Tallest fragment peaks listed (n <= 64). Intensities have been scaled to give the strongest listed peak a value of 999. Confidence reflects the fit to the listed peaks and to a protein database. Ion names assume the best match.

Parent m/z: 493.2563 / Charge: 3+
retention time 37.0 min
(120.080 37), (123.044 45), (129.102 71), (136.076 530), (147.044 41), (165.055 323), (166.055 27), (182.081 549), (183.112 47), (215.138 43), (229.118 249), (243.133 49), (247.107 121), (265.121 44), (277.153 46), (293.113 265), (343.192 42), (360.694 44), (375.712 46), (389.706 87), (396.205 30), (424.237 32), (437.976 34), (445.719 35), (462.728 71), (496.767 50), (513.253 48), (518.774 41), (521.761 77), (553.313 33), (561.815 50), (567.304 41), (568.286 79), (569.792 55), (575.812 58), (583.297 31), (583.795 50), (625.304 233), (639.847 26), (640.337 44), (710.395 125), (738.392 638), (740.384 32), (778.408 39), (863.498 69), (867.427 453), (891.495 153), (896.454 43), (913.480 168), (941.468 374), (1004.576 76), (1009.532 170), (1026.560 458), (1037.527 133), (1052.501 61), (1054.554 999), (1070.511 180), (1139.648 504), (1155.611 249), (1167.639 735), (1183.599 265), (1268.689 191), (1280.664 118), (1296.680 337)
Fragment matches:
182.081	y1
778.408	b6
389.706	b6++
941.468	b7
1054.554	b8
1167.639	b9
1296.680	b10
293.113	y2-H2O
462.728	b7-NH3++
1037.527	b8-NH3
518.774	b8-H2O++
575.812	b9-NH3++
913.480	a7
1026.560	a8
1139.648	a9
1268.689	a10
215.138	int LE-CO
243.133	int LE
277.153	int YL
136.076	Y immonium
First choice: RQNKNHYLLEY (0.98)
Modifications: none
Formula: C66H100N20O19
Calculated monoisotopic mass: 1476.7474 Da
Error: -0.2 ppm
Share of listed intensity explained: 55%
Protein match: SH3 domain-binding protein 4 (SH3BP4, Q9P0V3)
Protein positions: 667-677
Stretches of unproven order: R1-H6

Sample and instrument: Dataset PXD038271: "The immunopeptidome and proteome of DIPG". The sample analysed here came from Homo sapiens. Protease: none.